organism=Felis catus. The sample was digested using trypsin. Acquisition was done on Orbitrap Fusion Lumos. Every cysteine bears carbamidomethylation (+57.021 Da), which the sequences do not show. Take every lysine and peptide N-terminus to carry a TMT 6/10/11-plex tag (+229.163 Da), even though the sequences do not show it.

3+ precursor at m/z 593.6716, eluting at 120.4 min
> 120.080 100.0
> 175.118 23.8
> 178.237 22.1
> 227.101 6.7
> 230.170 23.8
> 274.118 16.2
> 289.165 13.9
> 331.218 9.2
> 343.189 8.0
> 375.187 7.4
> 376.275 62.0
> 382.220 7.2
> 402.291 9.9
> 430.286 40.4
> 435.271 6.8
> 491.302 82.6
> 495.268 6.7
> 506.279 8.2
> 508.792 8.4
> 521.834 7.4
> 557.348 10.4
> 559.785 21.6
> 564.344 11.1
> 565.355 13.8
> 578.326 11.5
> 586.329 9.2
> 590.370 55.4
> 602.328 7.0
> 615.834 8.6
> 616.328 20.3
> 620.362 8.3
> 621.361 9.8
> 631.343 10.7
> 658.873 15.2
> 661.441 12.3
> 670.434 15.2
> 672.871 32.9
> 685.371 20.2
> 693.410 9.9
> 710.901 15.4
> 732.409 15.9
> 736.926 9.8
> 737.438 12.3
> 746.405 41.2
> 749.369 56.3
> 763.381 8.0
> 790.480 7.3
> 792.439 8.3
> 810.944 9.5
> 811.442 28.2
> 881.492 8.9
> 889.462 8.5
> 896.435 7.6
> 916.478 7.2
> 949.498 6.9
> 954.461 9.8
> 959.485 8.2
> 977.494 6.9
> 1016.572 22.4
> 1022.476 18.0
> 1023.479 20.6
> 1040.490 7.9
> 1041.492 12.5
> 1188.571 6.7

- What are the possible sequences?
  EFTRPEEIIFLR (0.99)

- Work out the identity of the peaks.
  m/z 120.080: F immonium
m/z 175.118: y1
m/z 230.170: cleaved tag
m/z 331.218: y5^2
m/z 382.220: b4^2
m/z 435.271: y3
m/z 495.268: b6^2
m/z 506.279: b2
m/z 508.792: y8^2
m/z 559.785: b7^2
m/z 578.326: y9-17^2
m/z 616.328: b8^2
m/z 661.441: y5
m/z 672.871: b9^2
m/z 710.901: y11^2
m/z 746.405: b10^2
m/z 790.480: y6
m/z 1016.572: y8